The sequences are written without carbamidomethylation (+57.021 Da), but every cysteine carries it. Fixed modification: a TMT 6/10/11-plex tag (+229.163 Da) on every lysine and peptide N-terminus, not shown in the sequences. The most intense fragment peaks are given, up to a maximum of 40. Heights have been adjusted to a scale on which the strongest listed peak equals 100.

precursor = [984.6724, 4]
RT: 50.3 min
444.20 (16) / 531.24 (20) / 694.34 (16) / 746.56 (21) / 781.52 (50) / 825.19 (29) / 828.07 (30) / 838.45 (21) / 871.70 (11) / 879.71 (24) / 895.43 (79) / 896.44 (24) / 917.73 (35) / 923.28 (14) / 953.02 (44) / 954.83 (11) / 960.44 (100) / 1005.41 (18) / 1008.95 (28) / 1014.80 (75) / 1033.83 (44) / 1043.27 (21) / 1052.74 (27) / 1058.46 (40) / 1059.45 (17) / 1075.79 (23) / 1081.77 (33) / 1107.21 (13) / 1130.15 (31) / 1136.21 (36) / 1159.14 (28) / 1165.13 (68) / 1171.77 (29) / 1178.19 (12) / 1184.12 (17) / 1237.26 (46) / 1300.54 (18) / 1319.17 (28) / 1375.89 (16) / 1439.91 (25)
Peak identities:
960.44 → b21^3
895.43 → y9
1014.80 → b22^3
1165.13 → b27^3
781.52 → y7
1237.26 → b18^2
1058.46 → y10
1136.21 → b26^3
1081.77 → b25^3
828.07 → b11^2
1171.77 → b17^2
825.19 → b18^3
1052.74 → b24^3
1439.91 → b21^2
896.44 → y9 13C
879.71 → b19^3
1043.27 → b15^2
746.56 → b10^2
838.45 → y8
531.24 → y5
1300.54 → y12
1059.45 → y10 13C
1184.12 → b28^3 or y30^3
694.34 → y6
444.20 → y4
1375.89 → b20^2
1107.21 → b16^2
871.70 → b12^2
ID: RHEGDMYNMQYSSQQQEMYNQYGGSYSGPDR, very strong, 99%
Modified residues: only the fixed ones; Theoretical neutral mass: 3934.6573 Da; Backbone bonds with an ion: 16 of 30; Taxon: Homo sapiens; Measured neutral mass: 3934.660 Da; Order taken from the database: R1-Q10, S13-Q15, G28-R31

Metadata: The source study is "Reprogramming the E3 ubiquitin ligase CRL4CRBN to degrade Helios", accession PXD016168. The sample originates from Homo sapiens. The study develops small-molecule molecular glues that reprogram the CRL4-CRBN E3 ligase to degrade the Treg transcription factor Helios. Global proteomics in Jurkat cells treated with DMSO (triplicate) or 1 µM of compound ALV1 or ALV2 for 4 hours assesses degradation selectivity, with all conditions multiplexed in one TMT 11-plex pool analysed as 24 fractions. Conditions of this sample: run type: fraction series; strain: Jurkat; material: cells; health: T-cell acute lymphoblastic leukemia cell line; time: 4 hours; tmt channels: vehicle (DMSO) x3, ALV1 1 µM, ALV2 1 µM; fraction: 3. The peptides come from proteins digested with trypsin. Instrument = Orbitrap Fusion Lumos; fragmentation = CID. Fragment m/z values are accurate only to about 0.5.